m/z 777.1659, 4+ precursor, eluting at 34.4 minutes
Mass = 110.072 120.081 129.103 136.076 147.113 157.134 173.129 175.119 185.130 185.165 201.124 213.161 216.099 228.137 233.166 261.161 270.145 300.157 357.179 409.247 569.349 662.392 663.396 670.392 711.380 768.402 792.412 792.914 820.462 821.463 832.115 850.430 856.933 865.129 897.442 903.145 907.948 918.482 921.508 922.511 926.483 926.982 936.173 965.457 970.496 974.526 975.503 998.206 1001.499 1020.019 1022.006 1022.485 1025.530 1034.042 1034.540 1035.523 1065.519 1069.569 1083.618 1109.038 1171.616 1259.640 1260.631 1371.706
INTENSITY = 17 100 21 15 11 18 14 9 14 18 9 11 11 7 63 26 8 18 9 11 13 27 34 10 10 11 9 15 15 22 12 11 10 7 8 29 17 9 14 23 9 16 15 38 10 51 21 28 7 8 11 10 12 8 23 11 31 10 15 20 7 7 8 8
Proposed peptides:
* LADVNVGRLEVNLELVREEGDDTPVPTR	fairly high, 90%
Mods: none | Precursor mass error: +7.8 ppm | Explained intensity: 21% | Bonds covered: 12 of 27 | Taxon: Nitratidesulfovibrio vulgaris | Precursor neutral mass: 3104.634 Da
Fragment matches: 157.134 [a2] | 175.119 [y1] | 185.130 [b2] | 228.137 [y4-NH3++] | 300.157 [b3] | 357.179 [internal-NLE] | 569.349 [y5] | 670.392 [y6] | 768.402 [y7-NH3] | 792.412 [y14++] | 792.914 [y14++ isotope] | 832.115 [y22+++] | 856.933 [y15++] | 865.129 [y23+++] | 903.145 [y24+++] | 936.173 [y25+++] | 970.496 [y17++] | 1020.019 [y18++] | 1260.631 [b23-NH3++]
Likely co-fragmented peptide: FLSQPFHVAETFTGTPGVYVK/3 at m/z 775.74, with 147.113 [y1] | 261.161 [b2] | 409.247 [y3] | 662.392 [y6] | 820.462 [y8] | 921.508 [y9]

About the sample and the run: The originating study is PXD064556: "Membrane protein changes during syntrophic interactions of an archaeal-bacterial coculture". The study's record names Nitratidesulfovibrio vulgaris str. Hildenborough and Methanococcus maripaludis S2. Recorded for this sample: material: whole cells; medium: CCMA medium, anaerobic, 37 °C; time: stationary phase. The proteins had been digested by trypsin. Fragmentation was carried out by HCD, with Orbitrap Exploris 480 as the instrument.